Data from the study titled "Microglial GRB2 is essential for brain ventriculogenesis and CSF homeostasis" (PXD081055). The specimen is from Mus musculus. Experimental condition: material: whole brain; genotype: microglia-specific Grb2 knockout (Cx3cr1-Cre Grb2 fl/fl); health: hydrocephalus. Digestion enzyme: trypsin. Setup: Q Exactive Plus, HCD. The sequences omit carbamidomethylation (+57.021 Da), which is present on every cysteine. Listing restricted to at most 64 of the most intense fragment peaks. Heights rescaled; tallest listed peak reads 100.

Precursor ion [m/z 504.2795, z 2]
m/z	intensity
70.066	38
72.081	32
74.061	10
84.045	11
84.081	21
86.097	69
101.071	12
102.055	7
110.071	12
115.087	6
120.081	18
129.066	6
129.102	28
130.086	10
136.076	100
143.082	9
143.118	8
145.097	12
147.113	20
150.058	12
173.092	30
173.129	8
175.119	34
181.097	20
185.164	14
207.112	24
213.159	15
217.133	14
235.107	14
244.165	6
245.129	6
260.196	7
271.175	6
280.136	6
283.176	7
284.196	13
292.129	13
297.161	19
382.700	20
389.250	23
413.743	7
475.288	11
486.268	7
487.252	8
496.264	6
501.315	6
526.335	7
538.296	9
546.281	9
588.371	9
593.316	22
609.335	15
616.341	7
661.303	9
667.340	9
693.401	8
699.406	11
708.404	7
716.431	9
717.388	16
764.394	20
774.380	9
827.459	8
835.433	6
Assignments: 147.113 = y1 | 260.196 = y2 | 475.288 = y5 | 588.371 = y6 | 716.431 = y7 | 292.129 = b2 | 129.102 = y1-H2O | 130.086 = y1-NH3 | 699.406 = y7-NH3 | 827.459 = y8-NH3 | 413.743 = y8-H2O(2+) | 84.045 = Q-NH3 immonium | 84.081 = K-NH3 immonium | 86.097 = L/I immonium | 101.071 = Q immonium | 136.076 = Y immonium
Proposed peptide: YQQLGASLK (very high, 99%)
Mods: none
Precursor mass error: -0.3 ppm
Matched intensity: 36%
Bonds covered: 5 of 8
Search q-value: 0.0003
From protein: BMP/retinoic acid-inducible neural-specific protein 2 (Brinp2, Q6DFY8)
Species: Mus musculus